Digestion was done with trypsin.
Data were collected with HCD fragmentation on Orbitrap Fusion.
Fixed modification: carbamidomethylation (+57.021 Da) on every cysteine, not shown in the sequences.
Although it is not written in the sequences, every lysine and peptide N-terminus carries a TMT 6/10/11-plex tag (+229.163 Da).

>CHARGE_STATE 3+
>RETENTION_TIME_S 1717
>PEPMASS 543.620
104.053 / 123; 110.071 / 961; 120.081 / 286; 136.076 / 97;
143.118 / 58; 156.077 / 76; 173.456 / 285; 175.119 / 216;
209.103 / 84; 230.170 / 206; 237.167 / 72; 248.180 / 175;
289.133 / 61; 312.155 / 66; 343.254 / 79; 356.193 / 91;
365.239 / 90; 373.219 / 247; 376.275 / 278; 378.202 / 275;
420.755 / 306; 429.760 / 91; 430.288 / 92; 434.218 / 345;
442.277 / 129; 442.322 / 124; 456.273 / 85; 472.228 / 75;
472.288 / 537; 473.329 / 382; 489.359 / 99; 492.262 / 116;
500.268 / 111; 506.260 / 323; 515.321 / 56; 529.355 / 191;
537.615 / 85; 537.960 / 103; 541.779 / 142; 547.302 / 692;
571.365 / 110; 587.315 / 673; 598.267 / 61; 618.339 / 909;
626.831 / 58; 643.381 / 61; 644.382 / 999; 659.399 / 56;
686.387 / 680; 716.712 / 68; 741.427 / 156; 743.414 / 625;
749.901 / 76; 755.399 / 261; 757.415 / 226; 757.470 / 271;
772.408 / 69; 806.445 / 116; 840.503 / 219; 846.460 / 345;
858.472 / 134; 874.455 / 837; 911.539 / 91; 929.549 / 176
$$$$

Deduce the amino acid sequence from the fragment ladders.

The neutral mass of the precursor (m/z 543.620, 3+) is 1627.838 Da.

y-ion series, C-terminus onward, starting at 19.018 (water plus a proton):
y1 175.119: +156.101 = R
y 434.218: +259.099 = a gap that fits C(+57.02) + V, or M + Q (order open)
y 547.302: +113.084 = L/I
y 618.339: +71.037 = A
y 755.399: +137.060 = H
End of the y ladder to MH+: 873.45 = an unassigned stretch

From a start of one proton (1.007), the b ions read from the N-terminal end:
b1 343.254: +342.247 = L/I with the terminal +229.16
b2 442.322: +99.068 = V
b3 571.365: +129.043 = E
b4 686.387: +115.022 = D
b5 743.414: +57.027 = G
b6 874.455: +131.041 = M

What the steps support is LVEDGMHAL[259.099 Da]R; they leave the rest open. Any L could be I.

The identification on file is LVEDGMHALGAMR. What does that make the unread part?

259.099: GAM, 259.099 by calculation
Its calculated mass is 1627.838 Da, and the precursor gives 1627.838.

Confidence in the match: high
Ion assignments: immonium M (104.053); immonium H (110.071); y1+ (175.119); int. HA (209.103); tag ion (230.170); y2-NH3+ (289.133); b1+ (343.254); y7++ (378.202); y4+ (434.218); b2+ (442.322); b7++ (506.260); precursor-H2O+++ (537.615); b8++ (541.779); y5+ (547.302); b3+ (571.365); y6+ (618.339); b10++ (626.831); b4+ (686.387); b5+ (743.414); y7+ (755.399); a6+ (846.460); b6+ (874.455)